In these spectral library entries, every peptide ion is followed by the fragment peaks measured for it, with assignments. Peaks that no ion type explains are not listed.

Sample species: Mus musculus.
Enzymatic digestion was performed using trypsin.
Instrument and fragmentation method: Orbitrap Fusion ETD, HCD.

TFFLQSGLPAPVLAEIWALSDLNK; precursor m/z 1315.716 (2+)
120.080	176	imm(F)
129.102	56	y1-18
221.129	102	a2
249.124	218	b2
261.156	111	y2
365.219	120	int. PAPV
396.193	384	b3
509.282	132	b4
510.293	127	int. PVLAE
549.338	97	int. PAPVLA
576.302	185	y5
619.325	105	b5-18
637.344	86	b5
689.387	108	y6
760.427	150	y7
763.372	155	b7-18
781.388	84	b7
876.467	133	b8-18
877.453	93	b8-17
894.474	110	b8
946.500	376	y8
1059.580	142	y9
1259.661	98	y11
1568.857	249	y14
1736.967	719	y16
1737.963	999	y16+i
How sure: confident, 99%